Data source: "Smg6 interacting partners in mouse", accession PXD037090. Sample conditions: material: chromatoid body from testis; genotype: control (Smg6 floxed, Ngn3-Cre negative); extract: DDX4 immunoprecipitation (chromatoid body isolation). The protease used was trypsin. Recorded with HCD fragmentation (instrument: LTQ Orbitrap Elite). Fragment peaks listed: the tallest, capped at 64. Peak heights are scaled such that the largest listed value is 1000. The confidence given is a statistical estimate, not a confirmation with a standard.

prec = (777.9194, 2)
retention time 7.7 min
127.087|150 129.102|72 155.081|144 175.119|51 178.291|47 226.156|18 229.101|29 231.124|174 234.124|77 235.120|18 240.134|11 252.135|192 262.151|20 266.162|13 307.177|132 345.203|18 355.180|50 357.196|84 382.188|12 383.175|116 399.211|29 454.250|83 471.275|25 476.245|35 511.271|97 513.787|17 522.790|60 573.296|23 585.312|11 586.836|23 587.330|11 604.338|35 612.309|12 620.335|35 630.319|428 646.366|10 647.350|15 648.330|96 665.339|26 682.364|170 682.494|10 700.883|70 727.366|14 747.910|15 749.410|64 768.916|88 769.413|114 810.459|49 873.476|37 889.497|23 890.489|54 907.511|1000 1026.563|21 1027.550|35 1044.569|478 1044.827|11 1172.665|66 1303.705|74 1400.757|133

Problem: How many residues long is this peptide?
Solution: It has 14 residues.

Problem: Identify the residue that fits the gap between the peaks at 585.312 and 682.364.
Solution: A residue mass of 97.053, that of proline (P), matches the observed gap of 97.052.

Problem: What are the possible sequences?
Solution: GPPMKHPKPSVHSR
Match probability: 99%

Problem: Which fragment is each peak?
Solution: y1 at 175.119; y2 at 262.151; y3 at 399.211; y5 at 585.312; y6 at 682.364; y7 at 810.459; y8 at 907.511; y9 at 1044.569; y9++ at 522.790; y10 at 1172.665; y10++ at 586.836; y11 at 1303.705; y12 at 1400.757; y12++ at 700.883; y13++ at 749.410; b2 at 155.081; b3 at 252.135; b4 at 383.175; b5 at 511.271; b6 at 648.330; b8 at 873.476; b12++ at 647.350; y6-NH3 at 665.339; y8-H2O at 889.497; y8-NH3 at 890.489; y9-H2O at 1026.563; y9-NH3 at 1027.550; y9-H2O++ at 513.787; b3-H2O at 234.124; b6-H2O at 630.319; b7-H2O at 727.366; a2 at 127.087; a4 at 355.180; a6 at 620.335; precursor-H2O++ at 768.916; precursor-NH3++ at 769.413; int PK at 226.156; int PM at 229.101; int HP at 235.120; int KH at 266.162; int PMK at 357.196; int PPMK at 454.250; int PKPSVH at 646.366

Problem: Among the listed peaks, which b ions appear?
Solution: b2, b3, b4, b5, b6, b8 and b12.

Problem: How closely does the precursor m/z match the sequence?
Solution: Referenced to the computed m/z of 777.9197, the error is -0.4 ppm.

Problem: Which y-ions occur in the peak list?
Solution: y1, y2, y3, y5, y6, y7, y8, y9, y10, y11, y12 and y13.